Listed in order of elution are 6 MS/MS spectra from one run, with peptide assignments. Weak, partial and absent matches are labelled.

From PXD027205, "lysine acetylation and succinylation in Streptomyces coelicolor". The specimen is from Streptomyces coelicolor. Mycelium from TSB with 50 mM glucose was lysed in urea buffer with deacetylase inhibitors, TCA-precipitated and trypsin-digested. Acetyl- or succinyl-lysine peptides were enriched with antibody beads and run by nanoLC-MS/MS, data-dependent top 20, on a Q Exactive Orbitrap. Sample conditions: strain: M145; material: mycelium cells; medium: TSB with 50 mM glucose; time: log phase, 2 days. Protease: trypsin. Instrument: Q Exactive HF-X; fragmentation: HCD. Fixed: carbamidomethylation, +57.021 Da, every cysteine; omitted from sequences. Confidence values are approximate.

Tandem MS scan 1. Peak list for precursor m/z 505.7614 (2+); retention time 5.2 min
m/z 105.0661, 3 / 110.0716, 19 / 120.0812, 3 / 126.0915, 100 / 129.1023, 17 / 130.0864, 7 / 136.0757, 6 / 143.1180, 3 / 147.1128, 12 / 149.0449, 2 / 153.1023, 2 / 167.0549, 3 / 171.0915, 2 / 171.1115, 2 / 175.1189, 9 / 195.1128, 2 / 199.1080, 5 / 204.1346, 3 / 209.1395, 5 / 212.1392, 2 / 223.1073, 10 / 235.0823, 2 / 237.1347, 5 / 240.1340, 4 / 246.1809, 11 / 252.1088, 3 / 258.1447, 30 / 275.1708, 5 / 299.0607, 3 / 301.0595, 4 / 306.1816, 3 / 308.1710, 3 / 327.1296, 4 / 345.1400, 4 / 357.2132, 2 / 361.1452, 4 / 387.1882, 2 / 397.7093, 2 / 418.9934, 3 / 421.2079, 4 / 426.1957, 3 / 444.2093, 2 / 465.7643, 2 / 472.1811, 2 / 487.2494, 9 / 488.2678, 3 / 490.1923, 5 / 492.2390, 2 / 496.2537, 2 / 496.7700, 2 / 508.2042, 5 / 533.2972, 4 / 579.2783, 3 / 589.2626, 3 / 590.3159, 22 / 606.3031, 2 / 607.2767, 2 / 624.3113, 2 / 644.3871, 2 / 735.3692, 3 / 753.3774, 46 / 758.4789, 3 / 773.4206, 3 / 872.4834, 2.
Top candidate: SK(+42.01)YGGTEVK
How sure: 0.99
Modified residues: acetylation on K2
Error: +0.2 ppm
Matched intensity: 62%
Backbone bonds with an ion: 5 of 8
Annotation:
m/z 105.0661, 3 [none] / 110.0716, 19 [none] / 120.0812, 3 [none] / 126.0915, 100 [Imm-K(ac)-NH3] / 129.1023, 17 [y(1)-H2O] / 130.0864, 7 [y(1)-NH3] / 136.0757, 6 [Imm-Y] / 143.1180, 3 [Imm-K(ac)] / 147.1128, 12 [y(1)] / 149.0449, 2 [none] / 153.1023, 2 [none] / 167.0549, 3 [none] / 171.0915, 2 [none] / 171.1115, 2 [none] / 175.1189, 9 [none] / 195.1128, 2 [none] / 199.1080, 5 [none] / 204.1346, 3 [none] / 209.1395, 5 [none] / 212.1392, 2 [none] / 223.1073, 10 [none] / 235.0823, 2 [none] / 237.1347, 5 [none] / 240.1340, 4 [b(2)-H2O] / 246.1809, 11 [y(2)] / 252.1088, 3 [none] / 258.1447, 30 [b(2)] / 275.1708, 5 [none] / 299.0607, 3 [none] / 301.0595, 4 [none] / 306.1816, 3 [none] / 308.1710, 3 [none] / 327.1296, 4 [none] / 345.1400, 4 [GGTE internal] / 357.2132, 2 [y(3)-H2O] / 361.1452, 4 [none] / 387.1882, 2 [GTEV internal] / 397.7093, 2 [none] / 418.9934, 3 [none] / 421.2079, 4 [b(3)] / 426.1957, 3 [none] / 444.2093, 2 [none] / 465.7643, 2 [none] / 472.1811, 2 [none] / 487.2494, 9 [none] / 488.2678, 3 [none] / 490.1923, 5 [none] / 492.2390, 2 [none] / 496.2537, 2 [none] / 496.7700, 2 [none] / 508.2042, 5 [none] / 533.2972, 4 [y(5)] / 579.2783, 3 [none] / 589.2626, 3 [none] / 590.3159, 22 [y(6)] / 606.3031, 2 [none] / 607.2767, 2 [none] / 624.3113, 2 [none] / 644.3871, 2 [none] / 735.3692, 3 [y(7)-H2O] / 753.3774, 46 [y(7)] / 758.4789, 3 [none] / 773.4206, 3 [none] / 872.4834, 2 [none].

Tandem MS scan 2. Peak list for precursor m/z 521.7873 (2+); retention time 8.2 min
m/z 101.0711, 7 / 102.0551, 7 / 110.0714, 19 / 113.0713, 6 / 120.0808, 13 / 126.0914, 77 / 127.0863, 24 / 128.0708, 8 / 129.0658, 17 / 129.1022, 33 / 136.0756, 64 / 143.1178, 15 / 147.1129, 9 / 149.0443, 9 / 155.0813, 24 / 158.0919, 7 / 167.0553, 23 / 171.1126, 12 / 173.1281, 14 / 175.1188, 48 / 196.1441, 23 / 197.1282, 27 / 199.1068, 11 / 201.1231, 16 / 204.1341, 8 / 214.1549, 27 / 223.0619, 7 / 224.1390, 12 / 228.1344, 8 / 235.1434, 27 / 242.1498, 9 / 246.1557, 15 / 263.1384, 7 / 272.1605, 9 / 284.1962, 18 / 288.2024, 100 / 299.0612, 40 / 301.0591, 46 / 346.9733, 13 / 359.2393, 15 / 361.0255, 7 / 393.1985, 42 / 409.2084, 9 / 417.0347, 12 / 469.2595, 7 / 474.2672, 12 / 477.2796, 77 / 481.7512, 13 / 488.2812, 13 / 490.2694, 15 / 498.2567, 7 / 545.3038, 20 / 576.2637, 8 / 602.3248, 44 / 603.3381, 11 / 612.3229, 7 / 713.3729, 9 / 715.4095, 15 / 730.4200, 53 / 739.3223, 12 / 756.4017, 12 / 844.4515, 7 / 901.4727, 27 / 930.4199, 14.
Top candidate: no reliable match

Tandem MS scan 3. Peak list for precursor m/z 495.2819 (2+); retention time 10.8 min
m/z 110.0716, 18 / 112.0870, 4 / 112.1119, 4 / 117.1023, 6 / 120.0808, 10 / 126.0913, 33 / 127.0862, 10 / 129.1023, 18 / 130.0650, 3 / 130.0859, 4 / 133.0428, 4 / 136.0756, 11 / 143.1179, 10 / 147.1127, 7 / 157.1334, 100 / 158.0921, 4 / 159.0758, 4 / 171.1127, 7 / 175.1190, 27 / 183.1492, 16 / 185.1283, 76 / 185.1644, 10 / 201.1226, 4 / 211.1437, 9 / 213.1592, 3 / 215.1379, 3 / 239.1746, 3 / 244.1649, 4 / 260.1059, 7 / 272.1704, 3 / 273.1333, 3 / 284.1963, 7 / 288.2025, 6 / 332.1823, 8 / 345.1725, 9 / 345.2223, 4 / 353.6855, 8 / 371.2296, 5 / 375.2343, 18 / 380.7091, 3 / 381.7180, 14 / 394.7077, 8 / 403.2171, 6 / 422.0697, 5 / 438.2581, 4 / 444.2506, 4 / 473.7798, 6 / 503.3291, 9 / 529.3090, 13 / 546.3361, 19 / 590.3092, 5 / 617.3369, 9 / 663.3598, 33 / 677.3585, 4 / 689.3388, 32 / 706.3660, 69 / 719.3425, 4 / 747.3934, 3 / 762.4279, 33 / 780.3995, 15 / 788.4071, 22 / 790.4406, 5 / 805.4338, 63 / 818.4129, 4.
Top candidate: ALVCK(+43.01)SLR
How sure: 0.90
Modified residues: carbamylation on K5
Error: +0.5 ppm
Matched intensity: 59%
Backbone bonds with an ion: 6 of 7
Annotation:
m/z 110.0716, 18 [none] / 112.0870, 4 [Imm-R-NH3] / 112.1119, 4 [none] / 117.1023, 6 [none] / 120.0808, 10 [none] / 126.0913, 33 [none] / 127.0862, 10 [none] / 129.1023, 18 [none] / 130.0650, 3 [none] / 130.0859, 4 [none] / 133.0428, 4 [Imm-C(cam)] / 136.0756, 11 [none] / 143.1179, 10 [none] / 147.1127, 7 [none] / 157.1334, 100 [a(2)] / 158.0921, 4 [y(1)-NH3] / 159.0758, 4 [none] / 171.1127, 7 [none] / 175.1190, 27 [y(1)] / 183.1492, 16 [none] / 185.1283, 76 [b(2)] / 185.1644, 10 [LV-CO internal] / 201.1226, 4 [SL internal] / 211.1437, 9 [none] / 213.1592, 3 [LV internal] / 215.1379, 3 [none] / 239.1746, 3 [none] / 244.1649, 4 [none] / 260.1059, 7 [VC internal] / 272.1704, 3 [none] / 273.1333, 3 [none] / 284.1963, 7 [b(3)] / 288.2025, 6 [y(2)] / 332.1823, 8 [none] / 345.1725, 9 [y(5)-NH3²⁺] / 345.2223, 4 [none] / 353.6855, 8 [y(5)²⁺] / 371.2296, 5 [none] / 375.2343, 18 [y(3)] / 380.7091, 3 [none] / 381.7180, 14 [none] / 394.7077, 8 [y(6)-NH3²⁺] / 403.2171, 6 [y(6)²⁺] / 422.0697, 5 [none] / 438.2581, 4 [none] / 444.2506, 4 [none] / 473.7798, 6 [none] / 503.3291, 9 [none] / 529.3090, 13 [y(4)-NH3] / 546.3361, 19 [y(4)] / 590.3092, 5 [none] / 617.3369, 9 [none] / 663.3598, 33 [none] / 677.3585, 4 [none] / 689.3388, 32 [y(5)-NH3] / 706.3660, 69 [y(5)] / 719.3425, 4 [none] / 747.3934, 3 [none] / 762.4279, 33 [none] / 780.3995, 15 [none] / 788.4071, 22 [y(6)-NH3] / 790.4406, 5 [none] / 805.4338, 63 [y(6)] / 818.4129, 4 [none].

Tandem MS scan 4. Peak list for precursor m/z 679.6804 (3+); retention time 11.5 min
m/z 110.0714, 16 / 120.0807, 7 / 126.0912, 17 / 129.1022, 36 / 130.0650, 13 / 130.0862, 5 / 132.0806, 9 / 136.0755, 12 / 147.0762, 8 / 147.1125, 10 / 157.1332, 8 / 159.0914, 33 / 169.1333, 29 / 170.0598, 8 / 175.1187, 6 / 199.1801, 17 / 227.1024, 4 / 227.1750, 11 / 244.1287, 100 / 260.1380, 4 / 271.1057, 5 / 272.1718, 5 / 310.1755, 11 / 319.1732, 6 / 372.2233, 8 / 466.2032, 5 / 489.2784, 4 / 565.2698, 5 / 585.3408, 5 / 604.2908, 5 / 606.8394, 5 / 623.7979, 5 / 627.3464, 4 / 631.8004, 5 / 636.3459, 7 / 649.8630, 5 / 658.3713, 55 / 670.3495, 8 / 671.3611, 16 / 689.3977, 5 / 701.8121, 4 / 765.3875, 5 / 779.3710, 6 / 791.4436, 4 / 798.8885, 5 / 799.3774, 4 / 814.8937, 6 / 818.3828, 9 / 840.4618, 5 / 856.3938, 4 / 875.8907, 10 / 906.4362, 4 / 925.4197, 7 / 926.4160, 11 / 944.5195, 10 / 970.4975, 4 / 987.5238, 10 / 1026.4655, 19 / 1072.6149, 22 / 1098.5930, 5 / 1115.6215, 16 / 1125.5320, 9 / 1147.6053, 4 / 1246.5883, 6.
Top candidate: LLVDHNVPHCK(+43.01)SNAVYK
How sure: 0.65
Annotation:
m/z 110.0714, 16 [Imm-H] / 120.0807, 7 [none] / 126.0912, 17 [none] / 129.1022, 36 [y(1)-H2O] / 130.0650, 13 [none] / 130.0862, 5 [y(1)-NH3] / 132.0806, 9 [none] / 136.0755, 12 [Imm-Y] / 147.0762, 8 [y(2)-NH3²⁺] / 147.1125, 10 [y(1)] / 157.1332, 8 [none] / 159.0914, 33 [none] / 169.1333, 29 [none] / 170.0598, 8 [none] / 175.1187, 6 [none] / 199.1801, 17 [a(2)] / 227.1024, 4 [none] / 227.1750, 11 [b(2)] / 244.1287, 100 [none] / 260.1380, 4 [none] / 271.1057, 5 [none] / 272.1718, 5 [none] / 310.1755, 11 [y(2)] / 319.1732, 6 [none] / 372.2233, 8 [none] / 466.2032, 5 [none] / 489.2784, 4 [none] / 565.2698, 5 [none] / 585.3408, 5 [none] / 604.2908, 5 [y(15)³⁺] / 606.8394, 5 [none] / 623.7979, 5 [y(10)²⁺] / 627.3464, 4 [none] / 631.8004, 5 [none] / 636.3459, 7 [none] / 649.8630, 5 [none] / 658.3713, 55 [none] / 670.3495, 8 [none] / 671.3611, 16 [none] / 689.3977, 5 [none] / 701.8121, 4 [none] / 765.3875, 5 [none] / 779.3710, 6 [b(13)²⁺] / 791.4436, 4 [b(7)] / 798.8885, 5 [y(13)²⁺] / 799.3774, 4 [none] / 814.8937, 6 [b(14)²⁺] / 818.3828, 9 [none] / 840.4618, 5 [none] / 856.3938, 4 [y(14)²⁺] / 875.8907, 10 [none] / 906.4362, 4 [none] / 925.4197, 7 [none] / 926.4160, 11 [none] / 944.5195, 10 [none] / 970.4975, 4 [none] / 987.5238, 10 [none] / 1026.4655, 19 [none] / 1072.6149, 22 [none] / 1098.5930, 5 [none] / 1115.6215, 16 [none] / 1125.5320, 9 [none] / 1147.6053, 4 [none] / 1246.5883, 6 [y(10)].

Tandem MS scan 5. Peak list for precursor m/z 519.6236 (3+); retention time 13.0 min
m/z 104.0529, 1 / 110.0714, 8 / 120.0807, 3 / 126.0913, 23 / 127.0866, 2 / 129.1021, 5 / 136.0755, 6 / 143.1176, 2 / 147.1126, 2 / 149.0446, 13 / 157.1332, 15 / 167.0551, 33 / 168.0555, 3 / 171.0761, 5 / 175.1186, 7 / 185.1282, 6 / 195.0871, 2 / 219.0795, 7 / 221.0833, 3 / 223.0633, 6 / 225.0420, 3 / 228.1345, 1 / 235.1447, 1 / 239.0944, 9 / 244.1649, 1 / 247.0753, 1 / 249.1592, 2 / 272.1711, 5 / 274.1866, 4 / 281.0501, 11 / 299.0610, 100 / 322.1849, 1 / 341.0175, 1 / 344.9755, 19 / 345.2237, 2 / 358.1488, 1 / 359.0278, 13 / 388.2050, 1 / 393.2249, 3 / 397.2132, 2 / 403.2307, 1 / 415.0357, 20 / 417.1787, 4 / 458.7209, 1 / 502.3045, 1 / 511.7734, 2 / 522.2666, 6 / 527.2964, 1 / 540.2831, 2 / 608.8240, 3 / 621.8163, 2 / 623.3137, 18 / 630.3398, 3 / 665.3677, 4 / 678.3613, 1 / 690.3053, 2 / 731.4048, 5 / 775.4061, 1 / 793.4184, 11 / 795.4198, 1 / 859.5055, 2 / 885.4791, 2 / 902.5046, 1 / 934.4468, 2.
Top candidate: unknown

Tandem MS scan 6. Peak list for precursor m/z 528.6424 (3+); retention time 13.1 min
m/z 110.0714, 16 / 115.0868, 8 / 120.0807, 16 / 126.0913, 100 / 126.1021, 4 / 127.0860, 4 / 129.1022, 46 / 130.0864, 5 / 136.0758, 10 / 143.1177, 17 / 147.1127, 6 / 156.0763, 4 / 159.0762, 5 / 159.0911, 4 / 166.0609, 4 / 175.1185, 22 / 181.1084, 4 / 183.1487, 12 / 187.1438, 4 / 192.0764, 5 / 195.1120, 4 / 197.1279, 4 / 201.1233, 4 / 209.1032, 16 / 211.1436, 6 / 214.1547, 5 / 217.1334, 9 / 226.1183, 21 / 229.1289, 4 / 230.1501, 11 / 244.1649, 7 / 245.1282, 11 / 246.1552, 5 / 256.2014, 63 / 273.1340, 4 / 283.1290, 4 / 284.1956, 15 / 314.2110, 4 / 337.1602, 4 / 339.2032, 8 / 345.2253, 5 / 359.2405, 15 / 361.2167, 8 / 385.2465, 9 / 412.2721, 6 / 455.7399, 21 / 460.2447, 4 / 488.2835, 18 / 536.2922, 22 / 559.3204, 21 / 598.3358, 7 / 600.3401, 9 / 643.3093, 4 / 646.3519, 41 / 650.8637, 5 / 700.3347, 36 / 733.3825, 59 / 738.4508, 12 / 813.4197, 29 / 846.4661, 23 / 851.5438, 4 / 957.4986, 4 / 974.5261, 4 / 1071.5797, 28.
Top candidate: K(+42.01)LTKPQLSSAELAR
How sure: 0.99
Modified residues: acetylation on K1
Error: +0.7 ppm
Matched intensity: 61%
Backbone bonds with an ion: 12 of 13
Annotation:
m/z 110.0714, 16 [none] / 115.0868, 8 [none] / 120.0807, 16 [none] / 126.0913, 100 [Imm-K(ac)-NH3] / 126.1021, 4 [none] / 127.0860, 4 [none] / 129.1022, 46 [none] / 130.0864, 5 [none] / 136.0758, 10 [none] / 143.1177, 17 [a(1)] / 147.1127, 6 [none] / 156.0763, 4 [none] / 159.0762, 5 [SA internal] / 159.0911, 4 [none] / 166.0609, 4 [none] / 175.1185, 22 [y(1)] / 181.1084, 4 [none] / 183.1487, 12 [none] / 187.1438, 4 [none] / 192.0764, 5 [none] / 195.1120, 4 [none] / 197.1279, 4 [none] / 201.1233, 4 [LS internal] / 209.1032, 16 [none] / 211.1436, 6 [none] / 214.1547, 5 [none] / 217.1334, 9 [none] / 226.1183, 21 [PQ internal] / 229.1289, 4 [y(2)-NH3] / 230.1501, 11 [TK internal] / 244.1649, 7 [none] / 245.1282, 11 [none] / 246.1552, 5 [y(2)] / 256.2014, 63 [a(2)] / 273.1340, 4 [none] / 283.1290, 4 [none] / 284.1956, 15 [b(2)] / 314.2110, 4 [none] / 337.1602, 4 [none] / 339.2032, 8 [PQL internal] / 345.2253, 5 [none] / 359.2405, 15 [y(3)] / 361.2167, 8 [b(6)-NH3²⁺] / 385.2465, 9 [b(3)] / 412.2721, 6 [none] / 455.7399, 21 [none] / 460.2447, 4 [none] / 488.2835, 18 [y(4)] / 536.2922, 22 [y(10)²⁺] / 559.3204, 21 [y(5)] / 598.3358, 7 [none] / 600.3401, 9 [y(11)²⁺] / 643.3093, 4 [none] / 646.3519, 41 [y(6)] / 650.8637, 5 [y(12)²⁺] / 700.3347, 36 [none] / 733.3825, 59 [y(7)] / 738.4508, 12 [b(6)] / 813.4197, 29 [none] / 846.4661, 23 [y(8)] / 851.5438, 4 [none] / 957.4986, 4 [y(9)-NH3] / 974.5261, 4 [y(9)] / 1071.5797, 28 [y(10)].